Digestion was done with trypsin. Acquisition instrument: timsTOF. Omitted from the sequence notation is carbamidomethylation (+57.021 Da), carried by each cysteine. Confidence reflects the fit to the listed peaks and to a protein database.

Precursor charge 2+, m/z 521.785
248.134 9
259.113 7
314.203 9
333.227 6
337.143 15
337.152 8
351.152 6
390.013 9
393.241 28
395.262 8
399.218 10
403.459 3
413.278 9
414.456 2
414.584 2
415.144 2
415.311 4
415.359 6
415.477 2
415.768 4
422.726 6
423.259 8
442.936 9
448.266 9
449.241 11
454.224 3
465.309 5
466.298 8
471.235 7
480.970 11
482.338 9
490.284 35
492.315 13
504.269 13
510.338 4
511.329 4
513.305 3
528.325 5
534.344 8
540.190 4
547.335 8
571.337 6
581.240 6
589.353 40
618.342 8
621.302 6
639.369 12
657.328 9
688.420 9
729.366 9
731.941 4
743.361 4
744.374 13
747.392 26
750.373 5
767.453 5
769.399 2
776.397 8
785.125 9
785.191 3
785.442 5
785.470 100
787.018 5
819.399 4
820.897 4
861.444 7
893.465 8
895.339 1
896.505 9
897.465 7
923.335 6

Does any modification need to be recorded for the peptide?
None to report.

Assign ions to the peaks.
490.28 -> y4, 589.35 -> y5 +V, 688.42 -> y6 +V, 785.47 -> y7 +P, 393.24 -> y7 2+, 454.22 -> b4, 571.34 -> y5-H2O, 767.45 -> y7-H2O, 896.51 -> y8-NH3, 448.27 -> y8-H2O 2+, 337.15 -> b3-H2O, 314.20 -> int(VTL), 639.37 -> int(PVVTLE)

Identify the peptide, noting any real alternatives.
EQPVVTLEK (confidence 90%)